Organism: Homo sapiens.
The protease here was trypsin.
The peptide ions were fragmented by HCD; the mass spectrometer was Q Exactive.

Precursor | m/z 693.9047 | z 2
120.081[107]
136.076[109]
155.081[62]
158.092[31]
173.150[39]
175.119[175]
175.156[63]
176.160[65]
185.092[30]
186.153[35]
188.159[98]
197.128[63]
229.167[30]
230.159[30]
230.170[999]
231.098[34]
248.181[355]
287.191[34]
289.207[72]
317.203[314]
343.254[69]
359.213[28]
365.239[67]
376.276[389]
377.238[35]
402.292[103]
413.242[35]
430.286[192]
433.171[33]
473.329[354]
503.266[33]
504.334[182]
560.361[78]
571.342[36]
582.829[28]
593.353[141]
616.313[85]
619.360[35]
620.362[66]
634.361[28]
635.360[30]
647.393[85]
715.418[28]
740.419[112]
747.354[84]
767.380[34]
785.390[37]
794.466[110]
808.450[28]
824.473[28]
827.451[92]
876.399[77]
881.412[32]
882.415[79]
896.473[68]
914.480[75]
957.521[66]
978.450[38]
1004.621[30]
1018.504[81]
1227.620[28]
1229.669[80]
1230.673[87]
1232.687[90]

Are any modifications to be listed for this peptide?
Yes. Reportable: a TMT 6/10/11-plex tag on the N-terminus and a TMT 6/10/11-plex tag on K8.

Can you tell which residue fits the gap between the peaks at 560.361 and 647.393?
Delta = 87.032; match: serine (S) (residue mass 87.032).

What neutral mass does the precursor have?
(m/z − 1.00728) × 2 = 1385.795 Da.

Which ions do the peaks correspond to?
376.276 y1
473.329 y2
560.361 y3
647.393 y4
794.466 y5
957.521 y6
317.203 b1
430.286 b2
593.353 b3
740.419 b4
827.451 b5
914.480 b6
896.473 b6-H2O
289.207 a1
402.292 a2
120.081 F immonium
136.076 Y immonium
230.170 cleaved tag

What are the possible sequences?
(tmt)-SIYFSSPK(tmt)
Estimated confidence: very high, 99%

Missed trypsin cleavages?
No, none.

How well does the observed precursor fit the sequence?
The m/z should be 693.9053 in theory, so the error is -0.9 ppm.

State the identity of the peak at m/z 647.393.
m/z 647.393 is identified as y4, representing the last 4 residues (SSPK), charge 1+.